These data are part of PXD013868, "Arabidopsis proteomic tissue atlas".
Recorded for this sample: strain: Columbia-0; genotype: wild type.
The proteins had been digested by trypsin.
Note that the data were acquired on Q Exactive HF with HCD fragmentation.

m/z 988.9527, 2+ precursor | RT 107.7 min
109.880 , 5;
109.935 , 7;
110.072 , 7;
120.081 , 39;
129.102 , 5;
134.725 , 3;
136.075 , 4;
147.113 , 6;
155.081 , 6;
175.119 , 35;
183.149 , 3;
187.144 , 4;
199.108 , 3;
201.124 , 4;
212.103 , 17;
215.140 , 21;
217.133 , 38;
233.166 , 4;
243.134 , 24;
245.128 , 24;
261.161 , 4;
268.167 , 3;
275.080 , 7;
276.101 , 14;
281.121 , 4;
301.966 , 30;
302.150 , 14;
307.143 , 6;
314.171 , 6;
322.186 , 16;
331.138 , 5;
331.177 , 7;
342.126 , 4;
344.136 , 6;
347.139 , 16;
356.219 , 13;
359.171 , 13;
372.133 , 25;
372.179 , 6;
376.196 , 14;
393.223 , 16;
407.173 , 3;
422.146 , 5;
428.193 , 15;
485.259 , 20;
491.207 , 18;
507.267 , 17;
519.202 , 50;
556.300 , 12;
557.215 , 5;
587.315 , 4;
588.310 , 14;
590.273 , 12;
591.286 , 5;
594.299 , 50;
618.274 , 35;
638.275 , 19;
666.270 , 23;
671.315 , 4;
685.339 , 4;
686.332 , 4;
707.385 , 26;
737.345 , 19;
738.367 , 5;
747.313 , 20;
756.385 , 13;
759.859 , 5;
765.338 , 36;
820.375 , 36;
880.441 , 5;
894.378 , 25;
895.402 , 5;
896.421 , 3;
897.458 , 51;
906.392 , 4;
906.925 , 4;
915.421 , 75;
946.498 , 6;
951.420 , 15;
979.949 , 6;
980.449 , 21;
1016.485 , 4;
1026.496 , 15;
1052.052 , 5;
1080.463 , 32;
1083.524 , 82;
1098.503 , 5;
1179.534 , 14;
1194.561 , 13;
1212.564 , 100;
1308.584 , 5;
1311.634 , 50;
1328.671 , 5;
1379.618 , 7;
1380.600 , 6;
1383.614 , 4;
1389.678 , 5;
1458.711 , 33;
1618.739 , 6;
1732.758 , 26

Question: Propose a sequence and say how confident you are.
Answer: FPGGC[+57.0215]FVEGEW[+3.9949]LSNAFR (strong, 90%)

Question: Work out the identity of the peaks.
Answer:
- y10, 1212.564
- y9, 1083.524
- y16^2+, 915.421
- y7, 897.458
- y11, 1311.634
- b5, 519.202
- y5, 594.299
- immonium F, 120.081
- a2, 217.133
- b7, 765.338
- y1, 175.119
- internal-PGGC[+57.0215]FV, 618.274
- y12, 1458.711
- y6, 707.385
- y15, 1732.758
- b8, 894.378
- internal-PGGC[+57.0215], 372.133
- b2, 245.128
- b6, 666.270
- precursor-17^2+, 980.449
- a7, 737.345
- a6, 638.275
- a5, 491.207
- y4, 507.267
- internal-PGG, 212.103
- y2, 322.186
- y3, 393.223
- y8, 1026.496
- b3, 302.150
- y3-17, 376.196
- b4, 359.171
- y10-18, 1194.561
- internal-GGC[+57.0215], 275.080
- a4, 331.177
- y13, 1618.739
- precursor-18^2+, 979.949
- internal-PG, 155.081
- y7-17, 880.441
- internal-LS, 201.124
- b12, 1383.614
- internal-C[+57.0215]FV, 407.173